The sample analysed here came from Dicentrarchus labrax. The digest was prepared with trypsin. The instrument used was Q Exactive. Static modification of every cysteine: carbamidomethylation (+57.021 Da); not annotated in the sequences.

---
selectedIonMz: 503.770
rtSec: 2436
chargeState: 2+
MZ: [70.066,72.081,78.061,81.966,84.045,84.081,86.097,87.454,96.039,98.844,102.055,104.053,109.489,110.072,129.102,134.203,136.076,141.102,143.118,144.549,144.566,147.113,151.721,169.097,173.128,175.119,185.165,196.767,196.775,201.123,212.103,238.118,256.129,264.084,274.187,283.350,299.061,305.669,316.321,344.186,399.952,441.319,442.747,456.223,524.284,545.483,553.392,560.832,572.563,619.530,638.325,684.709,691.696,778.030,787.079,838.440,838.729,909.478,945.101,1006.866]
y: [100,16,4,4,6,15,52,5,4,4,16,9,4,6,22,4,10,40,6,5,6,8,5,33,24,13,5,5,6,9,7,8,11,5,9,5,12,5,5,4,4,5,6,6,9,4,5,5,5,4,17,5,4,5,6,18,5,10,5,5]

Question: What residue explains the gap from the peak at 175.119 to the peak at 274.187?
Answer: The spacing comes out at 99.068. That corresponds to valine (V), residue mass 99.068.

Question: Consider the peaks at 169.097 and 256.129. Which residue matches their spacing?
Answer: The gap is 87.032, which matches serine (S), residue mass 87.032.

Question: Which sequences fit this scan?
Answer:
1) PASLNSYVR (confidence 99%)

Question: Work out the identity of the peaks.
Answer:
- immonium P, 70.066
- immonium V, 72.081
- immonium L/I, 86.097
- immonium Y, 136.076
- a2, 141.102
- b2, 169.097
- internal-SL-CO, 173.128
- y1, 175.119
- internal-SL, 201.123
- b3-H2O, 238.118
- b3, 256.129
- y2, 274.187
- y4, 524.284
- y5, 638.325
- y7, 838.440
- y8, 909.478

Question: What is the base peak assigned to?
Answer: The peak at m/z 70.066 is the ion immonium P, which here means the immonium ion of proline.

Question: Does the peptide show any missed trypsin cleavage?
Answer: Zero missed sites.

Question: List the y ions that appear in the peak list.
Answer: y1, y2, y4, y5, y7 and y8.